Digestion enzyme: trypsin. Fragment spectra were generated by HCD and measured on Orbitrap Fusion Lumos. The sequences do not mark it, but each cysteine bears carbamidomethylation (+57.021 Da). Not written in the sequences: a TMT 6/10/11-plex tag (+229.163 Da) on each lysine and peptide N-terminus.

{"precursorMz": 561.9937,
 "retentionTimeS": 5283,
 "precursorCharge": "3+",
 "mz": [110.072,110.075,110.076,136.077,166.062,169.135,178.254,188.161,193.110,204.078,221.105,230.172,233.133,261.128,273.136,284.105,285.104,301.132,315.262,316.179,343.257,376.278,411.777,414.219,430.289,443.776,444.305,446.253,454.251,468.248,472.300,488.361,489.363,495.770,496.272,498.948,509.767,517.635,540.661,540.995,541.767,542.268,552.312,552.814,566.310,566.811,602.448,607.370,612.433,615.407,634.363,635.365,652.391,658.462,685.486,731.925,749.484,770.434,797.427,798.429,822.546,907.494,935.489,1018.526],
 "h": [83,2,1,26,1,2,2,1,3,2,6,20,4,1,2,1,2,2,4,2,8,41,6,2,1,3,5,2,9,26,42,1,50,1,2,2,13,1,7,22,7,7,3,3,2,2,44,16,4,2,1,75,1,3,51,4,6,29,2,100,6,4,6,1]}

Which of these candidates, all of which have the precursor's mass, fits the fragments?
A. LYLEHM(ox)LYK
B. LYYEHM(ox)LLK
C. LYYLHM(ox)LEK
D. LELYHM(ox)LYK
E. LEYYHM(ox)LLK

Answer: E
Per candidate, the matched b and y ions number 2 for A, 10 for B, 2 for C, 3 for D and 12 for E.

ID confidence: 99%
Fragment annotation:
imm(H)	110.072
imm(Y)	136.077
tag ion	230.172
int(M(ox)L-CO)	233.133
int(M(ox)L)	261.128
int(YH-CO)	273.136
int(HM(ox))	285.104
int(YH)	301.132
a1	315.262
b1	343.257
y1	376.278
y5-CH4SO++	411.777
y5++	443.776
a2	444.305
b5++	468.248
b2	472.300
y2	489.363
prec-CH4SO+++	540.661
b6++	541.767
b6++ isotope	542.268
y3	602.448
a3	607.370
b3	635.365
y4-CH4SO	685.486
y4	749.484
a4	770.434
b4	798.429
y5-CH4SO	822.546
a5	907.494
b5	935.489
b6-CH4SO	1018.526